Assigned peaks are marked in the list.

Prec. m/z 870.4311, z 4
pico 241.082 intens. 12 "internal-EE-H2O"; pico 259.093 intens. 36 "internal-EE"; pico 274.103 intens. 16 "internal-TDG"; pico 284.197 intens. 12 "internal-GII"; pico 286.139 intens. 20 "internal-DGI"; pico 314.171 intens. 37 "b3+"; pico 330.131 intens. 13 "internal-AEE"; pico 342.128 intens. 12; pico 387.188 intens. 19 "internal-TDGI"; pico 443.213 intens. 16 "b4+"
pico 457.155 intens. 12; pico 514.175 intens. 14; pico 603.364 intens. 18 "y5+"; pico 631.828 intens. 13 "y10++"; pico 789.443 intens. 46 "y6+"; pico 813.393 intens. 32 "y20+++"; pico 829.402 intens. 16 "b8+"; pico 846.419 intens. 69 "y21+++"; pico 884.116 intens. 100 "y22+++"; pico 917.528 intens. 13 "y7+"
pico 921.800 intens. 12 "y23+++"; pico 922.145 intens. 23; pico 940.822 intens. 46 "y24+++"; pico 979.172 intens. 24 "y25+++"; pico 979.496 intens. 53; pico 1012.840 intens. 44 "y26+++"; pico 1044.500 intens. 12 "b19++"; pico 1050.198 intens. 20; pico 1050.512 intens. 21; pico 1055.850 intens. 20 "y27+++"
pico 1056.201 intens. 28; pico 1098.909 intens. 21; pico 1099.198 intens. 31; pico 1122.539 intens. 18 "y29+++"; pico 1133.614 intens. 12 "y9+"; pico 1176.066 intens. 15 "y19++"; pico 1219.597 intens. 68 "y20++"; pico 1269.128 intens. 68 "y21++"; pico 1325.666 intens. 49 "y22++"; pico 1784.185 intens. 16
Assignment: LAEETDGIIVSNDQFRDLAEESEKWMAIIR, probability 99%
Modified residues: none
Formula: C151H240N40O52S
Calculated monoisotopic mass: 3477.7086 Da
Precursor error: -3.8 ppm
Matched intensity: 78%
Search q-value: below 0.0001
Observed mass: 3477.695 Da
Residues the ladder does not order: A2-E3, N12-A19, S22-E23, M26-R30

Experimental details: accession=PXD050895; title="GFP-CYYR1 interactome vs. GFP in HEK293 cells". Sample from Homo sapiens. Experimental condition: strain: HEK293; material: cell lysate; extract: GFP-Trap affinity pull-down. Digestion of the proteins employed trypsin. Fragmentation: HCD; instrument: Q Exactive HF-X.